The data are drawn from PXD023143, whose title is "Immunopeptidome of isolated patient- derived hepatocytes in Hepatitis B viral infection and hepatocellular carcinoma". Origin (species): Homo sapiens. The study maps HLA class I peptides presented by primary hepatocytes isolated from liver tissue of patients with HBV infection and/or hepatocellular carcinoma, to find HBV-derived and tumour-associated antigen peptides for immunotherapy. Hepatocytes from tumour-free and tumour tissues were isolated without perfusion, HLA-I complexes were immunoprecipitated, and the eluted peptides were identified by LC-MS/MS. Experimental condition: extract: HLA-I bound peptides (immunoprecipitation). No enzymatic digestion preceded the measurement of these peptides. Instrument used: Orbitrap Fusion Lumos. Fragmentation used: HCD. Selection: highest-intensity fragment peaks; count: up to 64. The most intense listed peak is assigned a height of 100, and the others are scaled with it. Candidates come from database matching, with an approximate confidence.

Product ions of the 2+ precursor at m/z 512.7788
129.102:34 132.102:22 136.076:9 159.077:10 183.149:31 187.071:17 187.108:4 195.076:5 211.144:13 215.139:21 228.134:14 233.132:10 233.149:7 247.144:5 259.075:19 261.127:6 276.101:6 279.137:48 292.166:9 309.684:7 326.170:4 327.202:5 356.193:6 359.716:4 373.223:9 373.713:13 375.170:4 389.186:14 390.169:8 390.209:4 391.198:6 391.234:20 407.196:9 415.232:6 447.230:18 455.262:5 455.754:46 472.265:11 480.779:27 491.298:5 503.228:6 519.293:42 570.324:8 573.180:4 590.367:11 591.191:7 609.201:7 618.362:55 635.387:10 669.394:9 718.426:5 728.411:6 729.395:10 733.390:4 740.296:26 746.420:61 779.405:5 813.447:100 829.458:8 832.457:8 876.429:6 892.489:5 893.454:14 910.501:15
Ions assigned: 132.102 (y1 +L); 279.137 (y2 +M(+15.99)); 407.196 (y3 +Q); 733.390 (y7); 292.166 (b2 +KY); 391.234 (b3 +V); 519.293 (b5 +GA); 618.362 (b6 +V); 309.684 (b6++); 746.420 (b7 +Q); 373.713 (b7++); 893.454 (b8 +M(+15.99)); 447.230 (b8++); 215.139 (y2-CH4SO); 261.127 (y2-H2O); 389.186 (y3-H2O); 390.169 (y3-NH3); 570.324 (y6-CH4SO); 669.394 (y7-CH4SO); 832.457 (y8-CH4SO); 373.223 (b3-H2O); 728.411 (b7-H2O); 729.395 (b7-NH3); 829.458 (b8-CH4SO); 876.429 (b8-NH3); 491.298 (a5); 590.367 (a6); 718.426 (a7); 480.779 (parent-CH4SO++); 228.134 (internal-VGA); 327.202 (internal-VGAV); 356.193 (internal-GAVQ); 375.170 (internal-VQM(+15.99)); 391.198 (internal-YVGA); 136.076 (immonium Y)
Putative peptide: KYVGAVQM(+15.99)L
Probability correct: 0.99
PTMs: oxidation on M8
Formula: C46H77N11O13S
Calculated mass: 1023.5423 Da
Error: +0.7 ppm
Explained intensity: 55%
Cleavages seen: 6 of 8
Neutral mass: 1023.543 Da
Residues whose order the peaks leave open: K1-Y2, G4-A5